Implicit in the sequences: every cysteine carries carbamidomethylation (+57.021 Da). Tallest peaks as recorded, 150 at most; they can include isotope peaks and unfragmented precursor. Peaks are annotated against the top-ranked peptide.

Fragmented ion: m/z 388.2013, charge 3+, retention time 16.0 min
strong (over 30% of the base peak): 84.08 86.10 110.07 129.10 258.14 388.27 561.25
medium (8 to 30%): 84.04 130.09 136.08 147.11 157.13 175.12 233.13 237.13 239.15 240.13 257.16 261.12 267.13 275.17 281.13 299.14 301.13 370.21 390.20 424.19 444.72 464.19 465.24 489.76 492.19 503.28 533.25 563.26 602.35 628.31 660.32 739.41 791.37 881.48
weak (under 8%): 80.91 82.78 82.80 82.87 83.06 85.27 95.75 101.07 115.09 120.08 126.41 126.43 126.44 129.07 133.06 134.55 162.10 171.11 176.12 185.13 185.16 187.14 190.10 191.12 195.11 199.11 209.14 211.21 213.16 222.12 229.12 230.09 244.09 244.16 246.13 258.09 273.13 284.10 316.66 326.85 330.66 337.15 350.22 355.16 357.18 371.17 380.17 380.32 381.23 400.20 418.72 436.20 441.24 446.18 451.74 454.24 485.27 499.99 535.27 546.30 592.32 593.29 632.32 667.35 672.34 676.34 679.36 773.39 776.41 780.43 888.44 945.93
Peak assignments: 147.11 (y1); 275.17 (y2); 390.20 (y3); 503.28 (y4); 602.35 (y5); 739.41 (y6); 370.21 (y6(2+)); 451.74 (y7(2+)); 261.12 (b2); 424.19 (b3); 561.25 (b4); 281.13 (b4(2+)); 660.32 (b5); 330.66 (b5(2+)); 773.39 (b6); 888.44 (b7); 444.72 (b7(2+)); 129.10 (y1-H2O); 130.09 (y1-NH3); 257.16 (y2-H2O); 258.14 (y2-NH3); 485.27 (y4-H2O); 233.13 (a2); 533.25 (a4); 632.32 (a5); 185.16 (int VI-CO); 209.14 (int HV-CO); 213.16 (int VI); 229.12 (int ID); 237.13 (int HV); 244.09 (int DQ); 273.13 (int YH-CO); 301.13 (int YH); 350.22 (int HVI); 357.18 (int IDQ); 400.20 (int YHV); 464.19 (int YYH); 465.24 (int HVID); 84.04 (Q-NH3 immonium); 84.08 (K-NH3 immonium); 86.10 (L/I immonium); 101.07 (Q immonium); 110.07 (H immonium); 136.08 (Y immonium)
Likeliest peptide: PYYHVIDQK
Match confidence: 99%
Calculated mass: 1161.5819 Da; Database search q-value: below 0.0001; Source protein: Uncharacterized protein (SMACR_08016, A0A8S8ZWG8); Organism: Sordaria macrospora; Residues whose order the peaks leave open: P1-Y2

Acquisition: Species sampled: Sordaria macrospora. Experimental condition: strain: R19027 (wild type); genotype: wild type; genome: PRJNA391581; material: mycelium; time: 7 days; medium: BMM liquid medium; method: trypsin digestion, pH 8. Digested with trypsin.